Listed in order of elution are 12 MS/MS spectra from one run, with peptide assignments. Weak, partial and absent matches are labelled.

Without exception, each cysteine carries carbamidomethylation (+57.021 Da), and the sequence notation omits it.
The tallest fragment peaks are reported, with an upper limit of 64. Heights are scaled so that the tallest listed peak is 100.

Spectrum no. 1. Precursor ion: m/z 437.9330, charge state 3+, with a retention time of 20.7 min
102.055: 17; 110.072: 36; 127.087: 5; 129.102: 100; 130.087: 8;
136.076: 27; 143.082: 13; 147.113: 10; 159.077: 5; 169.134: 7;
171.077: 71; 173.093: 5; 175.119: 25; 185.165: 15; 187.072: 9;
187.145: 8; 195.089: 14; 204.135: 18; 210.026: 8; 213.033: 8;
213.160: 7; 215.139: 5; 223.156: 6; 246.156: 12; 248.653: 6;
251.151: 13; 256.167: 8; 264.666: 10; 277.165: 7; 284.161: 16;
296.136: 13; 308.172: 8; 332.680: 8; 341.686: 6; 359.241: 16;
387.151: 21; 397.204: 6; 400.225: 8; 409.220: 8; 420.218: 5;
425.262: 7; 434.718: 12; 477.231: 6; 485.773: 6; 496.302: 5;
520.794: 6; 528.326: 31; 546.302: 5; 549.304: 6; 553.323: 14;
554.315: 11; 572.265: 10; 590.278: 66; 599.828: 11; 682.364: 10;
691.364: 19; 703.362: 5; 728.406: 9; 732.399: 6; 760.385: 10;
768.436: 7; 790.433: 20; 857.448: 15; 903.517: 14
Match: LKVIEAEPQRK with an M+1 precursor
Reliability: likely, 80%
Peak assignments:
| m/z | ion |
|---|---|
| 147.113 | y1 +K |
| 528.326 | y4 +PQR |
| 264.666 | y4++ |
| 728.406 | y6 +AE |
| 857.448 | y7 +E |
| 485.773 | y8++ +I |
| 129.102 | y1-H2O |
| 130.087 | y1-NH3 |
| 102.055 | immonium E |

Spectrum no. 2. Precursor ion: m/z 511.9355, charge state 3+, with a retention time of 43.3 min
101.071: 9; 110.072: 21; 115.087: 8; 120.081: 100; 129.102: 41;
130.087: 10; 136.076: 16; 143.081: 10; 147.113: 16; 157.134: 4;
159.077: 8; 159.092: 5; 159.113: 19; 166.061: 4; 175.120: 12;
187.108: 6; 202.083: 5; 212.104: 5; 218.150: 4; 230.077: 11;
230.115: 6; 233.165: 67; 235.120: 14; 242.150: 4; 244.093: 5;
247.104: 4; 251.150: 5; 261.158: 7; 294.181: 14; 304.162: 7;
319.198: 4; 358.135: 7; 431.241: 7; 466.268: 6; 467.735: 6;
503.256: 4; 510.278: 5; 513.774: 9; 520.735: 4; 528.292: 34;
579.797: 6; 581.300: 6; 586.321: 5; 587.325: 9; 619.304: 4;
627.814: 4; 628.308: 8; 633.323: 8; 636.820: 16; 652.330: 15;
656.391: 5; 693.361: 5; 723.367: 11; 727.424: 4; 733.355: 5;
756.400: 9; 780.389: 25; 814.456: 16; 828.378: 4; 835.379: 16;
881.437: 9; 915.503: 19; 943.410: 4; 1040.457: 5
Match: FINDQTSAKPHFK with an M+1 precursor
Reliability: near certain, 99%
Molecular formula: C70H105N19O20
Backbone bonds with an ion: 11 of 12
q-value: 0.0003
Peak assignments:
| m/z | ion |
|---|---|
| 147.113 | y1 +K |
| 294.181 | y2 +F |
| 431.241 | y3 +H |
| 528.292 | y4 +P |
| 656.391 | y5 +K |
| 727.424 | y6 +A |
| 814.456 | y7 +S |
| 915.503 | y8 +T |
| 579.797 | y10++ +DQ |
| 636.820 | y11++ +N |
| 693.361 | y12++ +I |
| 261.158 | b2 +FI |
| 503.256 | b9++ |
| 129.102 | y1-H2O |
| 130.087 | y1-NH3 |
| 513.774 | y9-NH3++ |
| 627.814 | y11-H2O++ |
| 628.308 | y11-NH3++ |
| 233.165 | a2 |
| 159.077 | int. SA |
| 202.083 | int. ND-CO |
| 212.104 | int. QT-H2O |
| 230.077 | int. ND |
| 230.115 | int. QT |
| 235.120 | int. PH |
| 244.093 | int. DQ |
| 358.135 | int. NDQ |
| 101.071 | immonium Q |
| 110.072 | immonium H |
| 120.081 | immonium F |

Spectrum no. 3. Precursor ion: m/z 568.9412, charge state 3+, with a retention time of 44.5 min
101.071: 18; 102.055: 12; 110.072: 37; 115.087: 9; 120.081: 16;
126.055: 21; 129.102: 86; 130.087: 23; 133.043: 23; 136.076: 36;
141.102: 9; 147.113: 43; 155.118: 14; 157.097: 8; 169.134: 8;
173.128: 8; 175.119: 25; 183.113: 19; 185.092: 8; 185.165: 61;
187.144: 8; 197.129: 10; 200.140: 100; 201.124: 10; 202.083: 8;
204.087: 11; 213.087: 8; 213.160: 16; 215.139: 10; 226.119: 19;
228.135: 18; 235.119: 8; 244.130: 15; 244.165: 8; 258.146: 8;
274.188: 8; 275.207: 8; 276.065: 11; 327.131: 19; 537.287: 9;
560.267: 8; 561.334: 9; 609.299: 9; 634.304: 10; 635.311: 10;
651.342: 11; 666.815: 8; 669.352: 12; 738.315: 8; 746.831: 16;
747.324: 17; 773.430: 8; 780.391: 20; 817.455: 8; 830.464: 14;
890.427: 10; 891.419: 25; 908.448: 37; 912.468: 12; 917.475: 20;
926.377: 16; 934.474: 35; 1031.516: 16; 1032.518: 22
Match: VLCN[+0.9840]GQDSGPCQLKK
Reliability: near certain, 98%
Molecular formula: C69H117N21O25S2
Backbone bonds with an ion: 9 of 14
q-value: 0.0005
Peak assignments:
| m/z | ion |
|---|---|
| 147.113 | y1 +K |
| 275.207 | y2 +K |
| 773.430 | y6 |
| 830.464 | y7 +G |
| 917.475 | y8 +S |
| 1032.518 | y9 +D |
| 609.299 | y11++ +GQ |
| 666.815 | y12++ +N[+0.9840] |
| 746.831 | y13++ +C |
| 213.160 | b2 +VL |
| 129.102 | y1-H2O |
| 130.087 | y1-NH3 |
| 738.315 | y13-NH3++ |
| 185.165 | a2 |
| 101.071 | immonium Q |
| 133.043 | immonium C(cam) |

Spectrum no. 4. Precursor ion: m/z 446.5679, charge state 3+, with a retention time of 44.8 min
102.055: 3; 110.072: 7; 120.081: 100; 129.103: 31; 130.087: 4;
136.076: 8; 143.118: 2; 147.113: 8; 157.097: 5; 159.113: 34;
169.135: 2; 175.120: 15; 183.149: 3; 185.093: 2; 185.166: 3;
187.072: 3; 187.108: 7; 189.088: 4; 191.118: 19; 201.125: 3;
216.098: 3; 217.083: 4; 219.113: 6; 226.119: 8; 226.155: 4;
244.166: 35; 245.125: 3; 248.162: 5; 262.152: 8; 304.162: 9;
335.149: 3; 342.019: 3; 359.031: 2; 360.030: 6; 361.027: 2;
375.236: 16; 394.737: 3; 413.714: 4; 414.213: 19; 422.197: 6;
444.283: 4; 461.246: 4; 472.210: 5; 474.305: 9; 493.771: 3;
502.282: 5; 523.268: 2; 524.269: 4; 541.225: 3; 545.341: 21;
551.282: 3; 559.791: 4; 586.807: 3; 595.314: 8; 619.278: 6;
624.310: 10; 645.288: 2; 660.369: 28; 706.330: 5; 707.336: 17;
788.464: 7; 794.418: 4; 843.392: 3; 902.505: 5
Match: FADTNKDAVISR with an M+1 precursor
Reliability: near certain, 99%
Molecular formula: C57H93N17O20
Backbone bonds with an ion: 11 of 11
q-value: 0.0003
Peak assignments:
| m/z | ion |
|---|---|
| 175.120 | y1 +R |
| 262.152 | y2 +S |
| 375.236 | y3 +I |
| 474.305 | y4 +V |
| 545.341 | y5 +A |
| 660.369 | y6 +D |
| 788.464 | y7 +K |
| 394.737 | y7++ |
| 902.505 | y8 +N |
| 502.282 | y9++ +T |
| 559.791 | y10++ +D |
| 595.314 | y11++ +A |
| 219.113 | b2 +FA |
| 245.125 | y2-NH3 |
| 493.771 | y9-NH3++ |
| 551.282 | y10-NH3++ |
| 191.118 | a2 |
| 187.072 | int. AD |
| 189.088 | int. DT-CO |
| 201.125 | int. IS |
| 216.098 | int. TN |
| 217.083 | int. DT |
| 120.081 | immonium F |

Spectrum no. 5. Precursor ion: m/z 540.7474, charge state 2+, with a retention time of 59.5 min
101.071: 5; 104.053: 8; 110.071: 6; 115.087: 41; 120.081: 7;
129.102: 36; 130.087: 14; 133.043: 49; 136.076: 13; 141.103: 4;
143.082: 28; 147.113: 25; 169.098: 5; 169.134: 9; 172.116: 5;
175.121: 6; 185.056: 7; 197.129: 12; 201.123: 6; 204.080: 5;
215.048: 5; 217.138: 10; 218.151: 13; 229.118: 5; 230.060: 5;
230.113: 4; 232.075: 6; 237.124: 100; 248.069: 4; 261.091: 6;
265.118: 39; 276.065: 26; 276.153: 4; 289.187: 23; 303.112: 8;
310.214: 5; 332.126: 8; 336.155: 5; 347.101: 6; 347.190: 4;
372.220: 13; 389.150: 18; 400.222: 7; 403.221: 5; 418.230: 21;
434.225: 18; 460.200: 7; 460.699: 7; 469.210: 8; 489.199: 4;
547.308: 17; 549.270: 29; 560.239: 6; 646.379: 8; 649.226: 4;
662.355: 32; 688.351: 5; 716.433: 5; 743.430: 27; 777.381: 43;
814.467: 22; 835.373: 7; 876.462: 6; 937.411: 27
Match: AACDLMEAAK with an M+1 precursor
Reliability: near certain, 99%
Molecular formula: C43H74N12O16S2
Backbone bonds with an ion: 8 of 9
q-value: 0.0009
Peak assignments:
| m/z | ion |
|---|---|
| 147.113 | y1 +K |
| 218.151 | y2 +A |
| 289.187 | y3 +A |
| 418.230 | y4 +E |
| 549.270 | y5 +M |
| 662.355 | y6 +L |
| 777.381 | y7 +D |
| 937.411 | y8 +C |
| 469.210 | y8++ |
| 143.082 | b2 +AA |
| 303.112 | b3 +C |
| 129.102 | y1-H2O |
| 130.087 | y1-NH3 |
| 201.123 | y2-NH3 |
| 400.222 | y4-H2O |
| 460.200 | y8-H2O++ |
| 460.699 | y8-NH3++ |
| 115.087 | a2 |
| 332.126 | int. MEA |
| 347.101 | int. ACD |
| 389.150 | int. CDL |
| 489.199 | int. DLME |
| 104.053 | immonium M |
| 133.043 | immonium C(cam) |

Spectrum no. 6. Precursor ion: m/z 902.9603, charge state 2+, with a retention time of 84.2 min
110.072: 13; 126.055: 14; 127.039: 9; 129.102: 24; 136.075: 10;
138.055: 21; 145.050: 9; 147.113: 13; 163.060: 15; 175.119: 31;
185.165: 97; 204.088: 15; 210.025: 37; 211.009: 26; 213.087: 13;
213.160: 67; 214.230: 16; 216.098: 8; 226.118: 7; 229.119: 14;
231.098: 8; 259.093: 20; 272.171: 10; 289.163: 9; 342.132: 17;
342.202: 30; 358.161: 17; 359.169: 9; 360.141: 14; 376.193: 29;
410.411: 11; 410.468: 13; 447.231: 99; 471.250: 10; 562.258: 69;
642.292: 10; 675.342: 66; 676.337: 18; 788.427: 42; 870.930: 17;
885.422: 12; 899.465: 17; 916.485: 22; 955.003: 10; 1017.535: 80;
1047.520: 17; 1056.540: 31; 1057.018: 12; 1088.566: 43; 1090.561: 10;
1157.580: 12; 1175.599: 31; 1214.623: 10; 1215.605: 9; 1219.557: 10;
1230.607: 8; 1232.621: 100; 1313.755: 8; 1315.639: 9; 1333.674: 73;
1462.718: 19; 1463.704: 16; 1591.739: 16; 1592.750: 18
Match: LVEETGSATQILDASNR with an M+1 precursor
Reliability: near certain, 99%
Molecular formula: C74H126N22O30
Backbone bonds with an ion: 15 of 16
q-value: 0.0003
Peak assignments:
| m/z | ion |
|---|---|
| 175.119 | y1 +R |
| 289.163 | y2 +N |
| 376.193 | y3 +S |
| 447.231 | y4 +A |
| 562.258 | y5 +D |
| 675.342 | y6 +L |
| 788.427 | y7 +I |
| 916.485 | y8 +Q |
| 1017.535 | y9 +T |
| 1088.566 | y10 +A |
| 1175.599 | y11 +S |
| 1232.621 | y12 +G |
| 1333.674 | y13 +T |
| 1462.718 | y14 +E |
| 1591.739 | y15 +E |
| 213.160 | b2 +LV |
| 342.202 | b3 +E |
| 471.250 | b4 +E |
| 359.169 | y3-NH3 |
| 899.465 | y8-NH3 |
| 1157.580 | y11-H2O |
| 1214.623 | y12-H2O |
| 1215.605 | y12-NH3 |
| 185.165 | a2 |
| 213.087 | int. ET-H2O |
| 216.098 | int. GSA |
| 229.119 | int. VE |
| 231.098 | int. ET |
| 259.093 | int. EE |
| 342.132 | int. EET-H2O |
| 358.161 | int. VEE |
| 360.141 | int. EET |
| 1592.750 | y15 13C |

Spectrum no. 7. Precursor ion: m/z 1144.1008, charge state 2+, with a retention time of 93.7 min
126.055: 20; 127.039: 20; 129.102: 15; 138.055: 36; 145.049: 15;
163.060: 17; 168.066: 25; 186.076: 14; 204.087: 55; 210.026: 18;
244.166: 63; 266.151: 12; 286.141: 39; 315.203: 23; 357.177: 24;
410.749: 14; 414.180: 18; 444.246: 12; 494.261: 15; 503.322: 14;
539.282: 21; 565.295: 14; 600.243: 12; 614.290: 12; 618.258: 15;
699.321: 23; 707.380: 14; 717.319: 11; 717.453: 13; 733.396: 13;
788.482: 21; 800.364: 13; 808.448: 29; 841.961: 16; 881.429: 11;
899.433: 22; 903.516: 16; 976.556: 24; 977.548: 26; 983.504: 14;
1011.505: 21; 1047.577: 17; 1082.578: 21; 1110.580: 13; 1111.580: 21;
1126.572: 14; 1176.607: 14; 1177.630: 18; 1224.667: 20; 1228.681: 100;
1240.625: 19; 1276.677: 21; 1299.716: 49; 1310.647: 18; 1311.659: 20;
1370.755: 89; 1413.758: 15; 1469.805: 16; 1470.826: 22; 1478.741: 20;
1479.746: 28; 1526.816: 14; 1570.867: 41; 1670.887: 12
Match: STLTSDGVLHVEAPAPPAVEAPK with an M+1 precursor
Reliability: likely, 80%
Peak assignments:
| m/z | ion |
|---|---|
| 244.166 | y2 +PK |
| 315.203 | y3 +A |
| 444.246 | y4 +E |
| 808.448 | y8 |
| 976.556 | y10 +PA |
| 1047.577 | y11 +A |
| 1176.607 | y12 +E |
| 1011.505 | b10 |
| 1110.580 | b11 +V |
| 1310.647 | b13 +EA |
| 1478.741 | b15 +PA |
| 129.102 | y1-H2O |
| 983.504 | a10 |
| 1082.578 | a11 |
| 1111.580 | b11 13C |
| 1311.659 | b13 13C |
| 1479.746 | b15 13C |

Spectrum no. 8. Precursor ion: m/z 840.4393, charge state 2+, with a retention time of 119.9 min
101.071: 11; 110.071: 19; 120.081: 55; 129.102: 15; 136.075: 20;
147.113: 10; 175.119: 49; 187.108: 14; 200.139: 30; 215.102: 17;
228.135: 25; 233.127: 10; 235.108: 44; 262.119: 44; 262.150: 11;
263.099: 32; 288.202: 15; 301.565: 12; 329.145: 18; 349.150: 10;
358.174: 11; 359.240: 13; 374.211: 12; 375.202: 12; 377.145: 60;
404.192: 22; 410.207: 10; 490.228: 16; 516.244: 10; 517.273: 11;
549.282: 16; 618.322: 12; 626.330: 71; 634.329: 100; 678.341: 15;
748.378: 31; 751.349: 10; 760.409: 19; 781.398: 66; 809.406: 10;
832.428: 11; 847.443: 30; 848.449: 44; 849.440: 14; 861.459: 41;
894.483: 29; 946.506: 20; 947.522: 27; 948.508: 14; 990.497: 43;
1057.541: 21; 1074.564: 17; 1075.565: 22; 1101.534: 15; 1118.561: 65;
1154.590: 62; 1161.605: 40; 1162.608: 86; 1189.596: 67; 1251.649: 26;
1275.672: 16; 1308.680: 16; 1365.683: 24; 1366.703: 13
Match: AAFNISQVVAQGMVSR with an M+2 precursor
Reliability: near certain, 98%
Molecular formula: C72H120N22O22S
Backbone bonds with an ion: 9 of 15
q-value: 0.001
Peak assignments:
| m/z | ion |
|---|---|
| 175.119 | y1 +R |
| 262.150 | y2 +S |
| 549.282 | y5 +GMV |
| 748.378 | y7 +AQ |
| 847.443 | y8 +V |
| 946.506 | y9 +V |
| 1074.564 | y10 +Q |
| 1161.605 | y11 +S |
| 404.192 | b4 |
| 517.273 | b5 +I |
| 1057.541 | y10-NH3 |
| 101.071 | immonium Q |
| 120.081 | immonium F |
| 848.449 | y8 13C |
| 1075.565 | y10 13C |
| 1162.608 | y11 13C |

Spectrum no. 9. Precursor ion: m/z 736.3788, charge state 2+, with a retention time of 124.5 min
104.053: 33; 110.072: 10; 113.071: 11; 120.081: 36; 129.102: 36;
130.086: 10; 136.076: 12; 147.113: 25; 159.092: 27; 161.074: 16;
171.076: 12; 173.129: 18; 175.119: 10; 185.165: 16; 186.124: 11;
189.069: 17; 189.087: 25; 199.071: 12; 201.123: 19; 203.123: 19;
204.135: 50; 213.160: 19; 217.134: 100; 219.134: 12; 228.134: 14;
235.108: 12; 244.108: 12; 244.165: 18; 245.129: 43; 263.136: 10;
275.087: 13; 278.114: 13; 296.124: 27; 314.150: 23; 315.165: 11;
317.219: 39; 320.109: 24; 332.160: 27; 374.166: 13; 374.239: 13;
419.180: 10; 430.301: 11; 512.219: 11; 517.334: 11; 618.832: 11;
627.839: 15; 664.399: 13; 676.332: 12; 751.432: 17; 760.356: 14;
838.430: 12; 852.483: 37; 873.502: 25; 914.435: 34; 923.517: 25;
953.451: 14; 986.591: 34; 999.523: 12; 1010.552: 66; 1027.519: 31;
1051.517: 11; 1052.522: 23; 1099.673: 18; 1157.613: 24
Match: ESPFSATSFSLLGK with an M+1 precursor
Reliability: near certain, 99%
Molecular formula: C67H103N15O22
Backbone bonds with an ion: 12 of 13
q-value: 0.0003
Peak assignments:
| m/z | ion |
|---|---|
| 147.113 | y1 +K |
| 204.135 | y2 +G |
| 317.219 | y3 +L |
| 430.301 | y4 +L |
| 517.334 | y5 +S |
| 664.399 | y6 +F |
| 751.432 | y7 +S |
| 852.483 | y8 +T |
| 923.517 | y9 +A |
| 1010.552 | y10 +S |
| 1157.613 | y11 +F |
| 627.839 | y12++ +P |
| 129.102 | y1-H2O |
| 130.086 | y1-NH3 |
| 186.124 | y2-H2O |
| 618.832 | y12-H2O++ |
| 199.071 | b2-H2O |
| 296.124 | b3-H2O |
| 189.087 | a2 |
| 314.150 | int. SPF-H2O |
| 332.160 | int. SPF |
| 120.081 | immonium F |

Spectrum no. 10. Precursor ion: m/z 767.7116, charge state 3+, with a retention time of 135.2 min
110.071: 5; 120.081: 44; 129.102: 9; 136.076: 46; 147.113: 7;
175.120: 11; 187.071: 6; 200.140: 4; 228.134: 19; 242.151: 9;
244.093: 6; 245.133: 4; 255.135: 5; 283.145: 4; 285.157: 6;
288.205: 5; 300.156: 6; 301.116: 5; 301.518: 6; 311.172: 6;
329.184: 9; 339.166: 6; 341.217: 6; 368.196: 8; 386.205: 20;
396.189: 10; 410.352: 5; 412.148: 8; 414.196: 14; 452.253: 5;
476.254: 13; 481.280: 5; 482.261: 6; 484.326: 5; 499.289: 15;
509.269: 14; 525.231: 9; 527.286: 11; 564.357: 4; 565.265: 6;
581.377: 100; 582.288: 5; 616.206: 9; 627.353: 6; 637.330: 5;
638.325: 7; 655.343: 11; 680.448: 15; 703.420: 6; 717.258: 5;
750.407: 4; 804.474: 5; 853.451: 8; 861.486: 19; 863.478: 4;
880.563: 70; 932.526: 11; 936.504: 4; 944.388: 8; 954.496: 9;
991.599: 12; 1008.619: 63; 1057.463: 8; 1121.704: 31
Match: VQTPNCEDIFYAGTGCLLLK with an M+2 precursor
Reliability: very likely, 90%
Molecular formula: C101H159N25O32S2
Backbone bonds with an ion: 9 of 19
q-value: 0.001
Peak assignments:
| m/z | ion |
|---|---|
| 147.113 | y1 +K |
| 703.420 | y6 |
| 804.474 | y7 +T |
| 861.486 | y8 +G |
| 932.526 | y9 +A |
| 228.134 | b2 +VQ |
| 329.184 | b3 +T |
| 944.388 | b8 |
| 1057.463 | b9 +I |
| 129.102 | y1-H2O |
| 311.172 | b3-H2O |
| 200.140 | a2 |
| 616.206 | int. PNCED |
| 120.081 | immonium F |
| 136.076 | immonium Y |

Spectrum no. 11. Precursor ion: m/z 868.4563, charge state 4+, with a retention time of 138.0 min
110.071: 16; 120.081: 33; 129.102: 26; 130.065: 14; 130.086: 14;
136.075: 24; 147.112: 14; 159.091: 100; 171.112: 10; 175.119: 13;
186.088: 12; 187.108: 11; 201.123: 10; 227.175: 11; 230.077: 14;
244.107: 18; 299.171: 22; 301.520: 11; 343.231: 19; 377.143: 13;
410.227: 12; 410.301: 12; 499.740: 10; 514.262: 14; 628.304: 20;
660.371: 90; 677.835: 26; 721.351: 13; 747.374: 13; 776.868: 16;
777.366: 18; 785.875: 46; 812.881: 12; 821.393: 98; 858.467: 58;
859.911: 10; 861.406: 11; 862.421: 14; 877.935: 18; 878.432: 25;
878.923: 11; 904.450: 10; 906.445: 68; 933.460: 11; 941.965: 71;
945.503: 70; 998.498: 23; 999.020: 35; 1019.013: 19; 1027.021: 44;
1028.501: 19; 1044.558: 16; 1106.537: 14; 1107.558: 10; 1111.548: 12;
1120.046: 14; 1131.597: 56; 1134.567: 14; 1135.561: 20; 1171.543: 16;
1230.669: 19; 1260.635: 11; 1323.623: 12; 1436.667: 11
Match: RQSPMFNHLSGVSEAIGALGWVSVSPTPGPYVK with an M+2 precursor
Reliability: very likely, 90%
Molecular formula: C157H242N42O45S
Backbone bonds with an ion: 20 of 32
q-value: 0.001
Peak assignments:
| m/z | ion |
|---|---|
| 147.112 | y1 +K |
| 660.371 | y6 |
| 858.467 | y8 +PT |
| 945.503 | y9 +S |
| 1044.558 | y10 +V |
| 1131.597 | y11 +S |
| 1230.669 | y12 +V |
| 861.406 | b7 |
| 499.740 | b8++ +H |
| 1111.548 | b9 +L |
| 628.304 | b11++ +SG |
| 677.835 | b12++ +V |
| 721.351 | b13++ +S |
| 785.875 | b14++ +E |
| 821.393 | b15++ +A |
| 877.935 | b16++ +I |
| 906.445 | b17++ +G |
| 941.965 | b18++ +A |
| 998.498 | b19++ +L |
| 1027.021 | b20++ +G |
| 1120.046 | b21++ +W |
| 129.102 | y1-H2O |
| 130.086 | y1-NH3 |
| 776.868 | b14-H2O++ |
| 777.366 | b14-NH3++ |
| 812.881 | b15-NH3++ |
| 933.460 | b18-NH3++ |
| 171.112 | int. IG |
| 187.108 | int. VS |
| 201.123 | int. LS |
| 244.107 | int. GW |
| 299.171 | int. GALG |
| 514.262 | int. PGPYV |
| 110.071 | immonium H |
| 120.081 | immonium F |
| 136.075 | immonium Y |
| 159.091 | immonium W |
| 878.432 | b16++ 13C |

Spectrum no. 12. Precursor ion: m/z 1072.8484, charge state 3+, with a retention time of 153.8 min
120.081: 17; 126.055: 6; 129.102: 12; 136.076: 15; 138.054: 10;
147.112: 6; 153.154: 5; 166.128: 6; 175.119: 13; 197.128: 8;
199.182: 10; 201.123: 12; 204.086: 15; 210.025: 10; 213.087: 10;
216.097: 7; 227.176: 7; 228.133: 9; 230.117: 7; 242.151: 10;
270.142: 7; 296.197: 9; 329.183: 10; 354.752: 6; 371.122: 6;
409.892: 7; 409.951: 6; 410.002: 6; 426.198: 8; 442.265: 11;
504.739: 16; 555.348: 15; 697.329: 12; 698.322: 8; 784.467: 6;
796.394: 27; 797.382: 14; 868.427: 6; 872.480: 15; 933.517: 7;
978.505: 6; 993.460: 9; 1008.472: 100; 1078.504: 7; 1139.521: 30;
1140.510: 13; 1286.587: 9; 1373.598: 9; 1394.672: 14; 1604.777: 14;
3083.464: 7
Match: VTLQLLDQDSGQTNLTDSFMPDVNSSSFR with an M+1 precursor
Reliability: toss-up, 45%
Other possibilities: VTIQLLDQDSGQTNLTDSFMPDVNSSSFR with an M+1 precursor (toss-up, 45%)
Peak assignments for the first candidate:
| m/z | ion |
|---|---|
| 175.119 | y1 +R |
| 697.329 | y6 |
| 796.394 | y7 +V |
| 1008.472 | y9 +PD |
| 504.739 | y9++ |
| 1139.521 | y10 +M |
| 1286.587 | y11 +F |
| 1373.598 | y12 +S |
| 201.123 | b2 +VT |
| 442.265 | b4 +LQ |
| 555.348 | b5 +L |
| 296.197 | b3-H2O |
| 199.182 | int. LL-CO |
| 213.087 | int. PD |
| 216.097 | int. TN |
| 227.176 | int. LL |
| 228.133 | int. NL |
| 242.151 | int. LQ |
| 329.183 | int. TNL |
| 426.198 | int. PDVN |
| 120.081 | immonium F |

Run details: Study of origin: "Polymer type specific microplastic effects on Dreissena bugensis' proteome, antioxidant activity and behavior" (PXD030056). The material is from Dreissena rostriformis bugensis. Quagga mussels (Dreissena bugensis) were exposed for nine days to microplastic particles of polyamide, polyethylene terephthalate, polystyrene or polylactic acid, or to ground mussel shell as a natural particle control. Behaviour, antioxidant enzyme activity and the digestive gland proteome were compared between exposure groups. The peptides come from proteins digested with trypsin. Measured on Q Exactive HF-X.